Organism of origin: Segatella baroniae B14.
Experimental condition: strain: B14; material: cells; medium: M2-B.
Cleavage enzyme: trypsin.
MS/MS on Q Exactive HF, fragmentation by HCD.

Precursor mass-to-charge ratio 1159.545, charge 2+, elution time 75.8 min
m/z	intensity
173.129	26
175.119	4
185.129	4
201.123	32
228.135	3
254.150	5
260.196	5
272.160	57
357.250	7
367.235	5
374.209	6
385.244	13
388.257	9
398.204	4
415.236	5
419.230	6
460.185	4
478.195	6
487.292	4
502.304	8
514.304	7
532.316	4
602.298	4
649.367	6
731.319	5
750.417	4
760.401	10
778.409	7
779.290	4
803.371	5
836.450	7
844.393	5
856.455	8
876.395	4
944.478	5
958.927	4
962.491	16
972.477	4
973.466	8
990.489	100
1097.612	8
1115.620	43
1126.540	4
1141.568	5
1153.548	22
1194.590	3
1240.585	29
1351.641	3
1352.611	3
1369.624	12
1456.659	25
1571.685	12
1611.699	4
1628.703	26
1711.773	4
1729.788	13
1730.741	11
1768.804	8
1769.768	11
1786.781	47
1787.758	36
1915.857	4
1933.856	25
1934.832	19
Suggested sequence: TVALFGTGDSESYPDT(+27.99)FNGALK
Probability correct: 90%
Modified residues: formylation on T16 | Formula: C103H152N24O37 | Monoisotopic mass: 2317.0750 Da | Explained intensity: 68% | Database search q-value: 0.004 | From protein: Flavodoxin (PBR_2474, D8DZB4) | Protein positions: 79-100 | Protein's organism: Segatella baroniae | Precursor neutral mass: 2317.075 Da | Order not shown by the fragments: T1-V2, G6-T7, P14-D15, G19-A20, L21-K22
Annotation: a2 (173.129), AL internal (185.129), b2 (201.123), b3-H2O (254.150), y2 (260.196), b3 (272.160), a4 (357.250), b4-H2O (367.235), b4 (385.244), y4 (388.257), LFGT internal (419.230), y5 (502.304), b5-H2O (514.304), b5 (532.316), y6 (649.367), y7-H2O (760.401), y7 (778.409), y18-NH3^2+ (958.927), y9-H2O (972.477), y9-NH3 (973.466), y9 (990.489), y10 (1153.548), y11 (1240.585), y12-NH3 (1352.611), y12 (1369.624), y13 (1456.659), y14 (1571.685), y15-NH3 (1611.699), y15 (1628.703), y17-NH3 (1769.768), y17 (1786.781), y18-H2O (1915.857), y18 (1933.856)